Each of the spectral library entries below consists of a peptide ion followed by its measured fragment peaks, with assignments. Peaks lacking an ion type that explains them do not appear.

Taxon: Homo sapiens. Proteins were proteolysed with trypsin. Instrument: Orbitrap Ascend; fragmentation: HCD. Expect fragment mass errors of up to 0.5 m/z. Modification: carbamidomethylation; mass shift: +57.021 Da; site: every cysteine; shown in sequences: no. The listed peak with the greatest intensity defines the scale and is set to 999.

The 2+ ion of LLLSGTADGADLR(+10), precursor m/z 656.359
185.14,370 y1+
199.12,607 a2+
227.16,436 b2+
298.21,669 y2+
541.30,425 y5+
638.33,219 b7-H2O+ or y6-H2O+
710.32,114 y7-NH3+
727.43,244 y7+
828.52,222 y8+ or b9+
885.54,529 y9+
972.57,999 y10+
1067.55,96 y11-H2O+
1085.56,608 y11+
1198.70,91 y12+
Confidence in the match: firm

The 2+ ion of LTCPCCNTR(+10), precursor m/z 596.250
185.09,113 y1+
187.09,170 a2+
197.07,70 b2-H2O+
400.25,73 y3+
409.25,215 y6++
560.21,107 y4+
587.31,191 prec-H2O++
720.39,169 y5+
817.42,999 y6+
818.55,71 y6+ M+1
906.51,333 b7+
977.37,318 y7+
Confidence in the match: firm